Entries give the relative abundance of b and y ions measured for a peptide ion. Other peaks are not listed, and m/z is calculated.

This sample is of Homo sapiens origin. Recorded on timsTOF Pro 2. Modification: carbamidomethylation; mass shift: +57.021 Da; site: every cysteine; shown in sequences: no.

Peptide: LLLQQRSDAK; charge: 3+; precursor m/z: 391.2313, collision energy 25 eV
218.15 40 y2
227.18 54 b2
352.69 48 y6 2+
416.72 36 y7 2+
473.26 61 y8 2+
513.29 25 b9 2+
529.80 100 y9 2+
576.31 38 y5
704.37 41 y6
832.43 42 y7
945.51 27 y8

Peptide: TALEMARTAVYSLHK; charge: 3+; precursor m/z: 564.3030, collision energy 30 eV
284.17 19 y2
286.18 26 b3
324.18 27 y5 2+
387.20 20 b7 2+
397.26 18 y3
415.22 25 b4
473.24 26 b9 2+
484.29 24 y4
537.81 33 y9 2+
573.32 22 y10 2+
617.30 27 b6
638.85 40 y11 2+
647.35 34 y5
703.37 59 y12 2+
704.37 45 b13 2+
746.42 24 y6
759.91 100 y13 2+
773.40 32 b7
795.43 57 y14 2+
918.50 24 y8
945.48 16 b9
1044.55 15 b10

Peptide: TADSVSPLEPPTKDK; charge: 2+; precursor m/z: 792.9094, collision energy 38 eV
288.12 76 b3
375.15 100 b4
390.23 100 y3
561.25 62 b6
685.39 56 y6
814.43 73 y7
900.43 31 b9
927.51 56 y8
1024.57 65 y9
1111.60 86 y10

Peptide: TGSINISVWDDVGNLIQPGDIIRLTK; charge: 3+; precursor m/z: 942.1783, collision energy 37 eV
359.19 34 b4
473.24 29 b5
506.81 41 y9 2+
517.35 31 y4
570.84 49 y10 2+
586.32 100 b6
627.38 43 y11 2+
673.35 27 b7
769.46 22 y14 2+
772.42 12 b8
934.02 26 y17 2+
958.50 37 b9
1012.61 21 y9
1027.06 44 y18 2+
1073.53 7 b10
1076.59 37 y19 2+
1120.11 16 y20 2+
1176.65 37 y21 2+
1233.67 57 y22 2+
1290.21 16 y23 2+
1684.85 38 b16

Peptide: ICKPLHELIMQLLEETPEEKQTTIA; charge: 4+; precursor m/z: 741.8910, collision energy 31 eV
496.27 60 b8 2+
508.77 71 y9 2+
552.82 100 b9 2+
559.29 44 y10 2+
661.39 61 y6
682.36 77 b11 2+
688.33 59 y12 2+
738.91 62 b12 2+
744.88 45 y13 2+
749.41 35 b6
790.43 69 y7
795.45 86 b13 2+
859.97 57 b14 2+
924.49 69 b15 2+
975.02 87 b16 2+
987.51 6 y17 2+
991.54 31 b8
1016.53 67 y9
1088.06 71 b18 2+
1117.57 27 y10
1152.58 44 b19 2+
1246.62 49 y11

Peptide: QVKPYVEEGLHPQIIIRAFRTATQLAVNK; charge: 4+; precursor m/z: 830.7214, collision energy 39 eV
356.23 100 b3
360.22 61 y3
640.84 63 b11 2+
794.97 24 y14 2+
844.46 45 b7
866.48 53 b15 2+
972.08 10 y17 2+
973.50 12 b8
1020.61 78 y18 2+
1030.52 69 b9
1303.23 38 y23 2+
1352.77 55 y24 2+

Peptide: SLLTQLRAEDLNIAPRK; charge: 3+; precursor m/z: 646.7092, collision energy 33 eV
314.21 41 b3
349.72 26 y6 2+
400.27 51 y3
406.26 33 y7 2+
415.26 39 b4
463.77 34 y8 2+
471.30 43 y4
563.81 47 y10 2+
564.31 48 b10 2+
584.39 56 y5
620.85 42 b11 2+
641.86 44 y11 2+
677.87 33 b12 2+
698.41 57 y12 2+
698.43 100 y6
734.41 50 b13 2+
762.44 45 y13 2+
811.51 19 y7
812.50 20 b7
812.96 95 y14 2+
869.50 99 y15 2+
896.51 28 b16 2+
926.04 26 y16 2+
926.54 31 y8
1012.58 23 b9
1055.58 20 y9
1126.62 14 y10
1127.61 24 b10
1240.69 16 b11

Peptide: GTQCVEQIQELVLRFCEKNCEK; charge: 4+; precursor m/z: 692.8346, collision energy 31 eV
447.17 96 b4
546.23 71 b5
550.23 39 y4
692.33 100 y10 2+
741.86 69 y11 2+
798.41 92 y12 2+
803.34 15 b7
807.37 47 y6
862.93 45 y13 2+
926.96 79 y14 2+
967.40 58 y7
1047.53 60 y16 2+
1112.05 69 y17 2+
1654.86 7 b14

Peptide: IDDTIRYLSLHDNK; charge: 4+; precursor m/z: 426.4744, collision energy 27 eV
261.16 94 y2
344.15 74 b3
513.24 54 y4
626.33 75 y5
680.37 91 y11 2+
713.36 100 y6
737.89 76 y12 2+

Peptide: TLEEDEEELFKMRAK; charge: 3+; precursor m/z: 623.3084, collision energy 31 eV
215.14 14 b2
374.25 1 y3
473.22 8 b4
505.29 22 y4
511.79 4 y8 2+
576.32 17 y9 2+
633.39 7 y5
640.84 6 y10 2+
682.32 17 b11 2+
698.35 13 y11 2+
717.29 6 b6
762.87 43 y12 2+
780.45 20 y6
825.89 16 b13 2+
827.39 100 y13 2+
846.34 5 b7
883.94 15 y14 2+
893.54 7 y7
1022.58 7 y8
1151.62 3 y9
1280.67 9 y10